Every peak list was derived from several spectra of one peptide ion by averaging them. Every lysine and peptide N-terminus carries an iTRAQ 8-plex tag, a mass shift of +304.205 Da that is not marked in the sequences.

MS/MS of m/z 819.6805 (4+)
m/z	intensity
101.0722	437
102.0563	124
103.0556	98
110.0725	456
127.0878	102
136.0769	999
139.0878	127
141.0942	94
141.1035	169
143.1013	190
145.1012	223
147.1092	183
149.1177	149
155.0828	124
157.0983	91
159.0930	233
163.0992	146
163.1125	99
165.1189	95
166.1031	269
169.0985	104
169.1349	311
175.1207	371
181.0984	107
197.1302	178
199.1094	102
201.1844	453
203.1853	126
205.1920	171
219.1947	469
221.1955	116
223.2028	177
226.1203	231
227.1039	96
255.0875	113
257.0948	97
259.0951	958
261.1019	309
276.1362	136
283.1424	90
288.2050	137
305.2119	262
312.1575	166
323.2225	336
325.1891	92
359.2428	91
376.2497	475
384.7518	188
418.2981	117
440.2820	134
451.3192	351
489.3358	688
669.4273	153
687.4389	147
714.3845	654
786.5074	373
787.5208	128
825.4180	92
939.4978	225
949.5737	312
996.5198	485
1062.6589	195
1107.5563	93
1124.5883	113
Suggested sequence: AIPTVYLFQNGQPVDGFQGPQPEEAIR - 0.99
PTMs: only the fixed ones
Molecular formula: C142[13C]7H227N38[15N]O44
Share of listed intensity explained: 45%
Protein match: Chaperedoxin (cnoX, P77395)
Location: 77-103
Order not shown by the fragments: P3-T4, F8-F17, P20-Q21, P22-E24
Matched peaks: y1+ (175.1207); y2+ (288.2050); y3+ (359.2428); y6+ (714.3845); y8+ (939.4978); y9+ (996.5198); y10+ (1124.5883); b1+ (376.2497); b2+ (489.3358); b4+ (687.4389); b5+ (786.5074); b6+ (949.5737); b7+ (1062.6589); y7-NH3+ (825.4180); b4-H2O+ (669.4273); int GQP (283.1424); int PVD (312.1575); int QPV (325.1891); imm Q (101.0722); imm E (102.0563); imm Y (136.0769); cleaved tag (305.2119); b5+ 13C (787.5208)

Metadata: The material is from Escherichia coli. The fragmentation method was HCD.